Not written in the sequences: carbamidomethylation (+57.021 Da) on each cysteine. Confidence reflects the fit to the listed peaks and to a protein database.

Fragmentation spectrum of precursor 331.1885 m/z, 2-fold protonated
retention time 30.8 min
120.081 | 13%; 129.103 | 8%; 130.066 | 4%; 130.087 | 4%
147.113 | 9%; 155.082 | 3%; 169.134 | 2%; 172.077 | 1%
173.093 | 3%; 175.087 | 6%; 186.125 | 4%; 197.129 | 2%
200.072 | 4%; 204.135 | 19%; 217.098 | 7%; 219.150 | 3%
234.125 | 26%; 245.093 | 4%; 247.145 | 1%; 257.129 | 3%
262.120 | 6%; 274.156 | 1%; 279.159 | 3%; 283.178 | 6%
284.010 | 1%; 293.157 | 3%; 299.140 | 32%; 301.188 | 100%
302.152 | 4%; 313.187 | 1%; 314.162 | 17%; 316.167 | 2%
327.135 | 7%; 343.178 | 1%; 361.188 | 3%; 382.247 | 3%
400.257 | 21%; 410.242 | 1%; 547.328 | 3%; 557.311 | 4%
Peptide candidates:
1. NFVPGK [99%]
PTMs: none
Theoretical neutral mass: 660.3595 Da
Bond coverage: 5 of 5
Residues the ladder does not order: none
Matched peaks: 120.081 [Imm-F]; 129.103 [y1-H2O]; 130.087 [y1-NH3]; 147.113 [y1]; 155.082 [int PG]; 169.134 [int VP-CO]; 186.125 [y2-H2O]; 197.129 [int VP]; 204.135 [y2]; 219.150 [int FV-CO]; 234.125 [a2]; 245.093 [b2-NH3]; 247.145 [int FV]; 262.120 [b2]; 283.178 [y3-H2O]; 301.188 [y3]; 343.178 [b3-H2O]; 361.188 [b3]; 382.247 [y4-H2O]; 400.257 [y4]; 547.328 [y5]

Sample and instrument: The material is from Homo sapiens. The protease used was trypsin. The technique used to fragment the peptides was HCD.